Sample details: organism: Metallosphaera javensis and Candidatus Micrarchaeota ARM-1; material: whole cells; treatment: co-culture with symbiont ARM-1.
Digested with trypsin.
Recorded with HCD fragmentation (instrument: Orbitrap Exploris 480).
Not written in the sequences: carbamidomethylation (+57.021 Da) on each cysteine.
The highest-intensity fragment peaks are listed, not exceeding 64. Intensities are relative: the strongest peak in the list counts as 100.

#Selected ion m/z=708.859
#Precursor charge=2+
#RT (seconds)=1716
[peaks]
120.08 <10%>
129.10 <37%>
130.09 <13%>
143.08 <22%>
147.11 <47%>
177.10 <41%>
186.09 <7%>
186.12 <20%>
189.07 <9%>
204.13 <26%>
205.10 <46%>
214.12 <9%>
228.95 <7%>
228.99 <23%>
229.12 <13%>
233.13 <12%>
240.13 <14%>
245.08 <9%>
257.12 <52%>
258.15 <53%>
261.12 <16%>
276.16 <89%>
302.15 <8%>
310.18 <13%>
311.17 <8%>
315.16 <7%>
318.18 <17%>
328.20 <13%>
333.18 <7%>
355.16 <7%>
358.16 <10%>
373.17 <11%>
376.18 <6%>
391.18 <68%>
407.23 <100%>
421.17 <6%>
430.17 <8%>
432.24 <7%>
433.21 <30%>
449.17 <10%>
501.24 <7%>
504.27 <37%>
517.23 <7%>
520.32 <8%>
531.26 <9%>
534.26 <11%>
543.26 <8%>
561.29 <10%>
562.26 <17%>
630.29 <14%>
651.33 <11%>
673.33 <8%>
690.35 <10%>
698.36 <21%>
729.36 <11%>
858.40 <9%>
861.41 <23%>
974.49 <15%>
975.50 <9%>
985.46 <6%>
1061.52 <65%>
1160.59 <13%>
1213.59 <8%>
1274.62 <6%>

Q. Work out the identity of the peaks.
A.
y1 +K 147.11
y2 +G 204.13
y3 +E 333.18
y4 +V 432.24
y5 +E 561.29
y6 +H 698.36
y7 +Y 861.41
y8 +L 974.49
y9 +S 1061.52
y9²⁺ 531.26
y10 +V 1160.59
y11 +N 1274.62
y12²⁺ +A 673.33
b2 +AA 143.08
b3 +N 257.12
b9 985.46
b11 +VE 1213.59
y1-H2O 129.10
y1-NH3 130.09
y2-H2O 186.12
y3-H2O 315.16
b10-NH3²⁺ 534.26
EVE internal 358.16
YHE internal 430.17
SLYH internal 501.24

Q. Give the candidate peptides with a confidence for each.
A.
  AANVSLYHEVEGK (0.99)

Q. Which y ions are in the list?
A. y1, y2, y3, y4, y5, y6, y7, y8, y9, y10, y11 and y12.

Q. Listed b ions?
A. b2, b3, b9 and b11.